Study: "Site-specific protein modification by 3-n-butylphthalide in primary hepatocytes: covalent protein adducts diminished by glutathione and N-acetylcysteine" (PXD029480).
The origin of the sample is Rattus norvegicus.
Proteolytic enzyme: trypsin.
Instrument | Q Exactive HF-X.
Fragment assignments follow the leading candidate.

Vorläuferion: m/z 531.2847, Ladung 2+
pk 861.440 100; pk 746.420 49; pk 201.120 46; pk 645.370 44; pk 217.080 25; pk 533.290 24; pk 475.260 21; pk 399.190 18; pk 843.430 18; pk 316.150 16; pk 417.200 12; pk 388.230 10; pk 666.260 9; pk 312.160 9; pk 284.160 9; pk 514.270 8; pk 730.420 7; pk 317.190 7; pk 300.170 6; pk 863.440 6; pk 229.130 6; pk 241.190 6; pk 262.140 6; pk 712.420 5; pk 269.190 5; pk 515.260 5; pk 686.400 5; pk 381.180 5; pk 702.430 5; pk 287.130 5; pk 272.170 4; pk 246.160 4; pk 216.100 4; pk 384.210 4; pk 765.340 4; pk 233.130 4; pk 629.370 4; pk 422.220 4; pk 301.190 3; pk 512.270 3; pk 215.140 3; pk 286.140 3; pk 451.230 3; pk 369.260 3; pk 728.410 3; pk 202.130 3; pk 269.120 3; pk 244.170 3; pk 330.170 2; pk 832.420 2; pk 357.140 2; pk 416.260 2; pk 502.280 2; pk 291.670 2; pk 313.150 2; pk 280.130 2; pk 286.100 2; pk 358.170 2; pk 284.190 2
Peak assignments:
- 861.440: y9+
- 746.420: y8+
- 201.120: b2+
- 645.370: y7+
- 217.080: DT internal
- 475.260: y5+
- 399.190: b4-H2O+
- 843.430: y9-H2O+
- 316.150: b3+
- 417.200: b4+
- 388.230: y4+
- 514.270: y6-H2O+
- 317.190: y3+
- 300.170: y3-NH3+
- 229.130: y2-NH3+
- 515.260: y6-NH3+
- 246.160: y2+
- 422.220: y9-H2O++
- 512.270: b5-H2O+
- 215.140: TL internal
- 728.410: y8-H2O+
ID: SIDTLGSAAAR
ID confidence: near certain
Matched intensity: 70% | Bonds covered: 7 of 10 | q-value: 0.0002 | Source protein: Acyl-CoA dehydrogenase family member 11 (Acad11, B3DMA2) | Position in protein: 693-703 | Species: Rattus norvegicus | Measured neutral mass: 1060.555 Da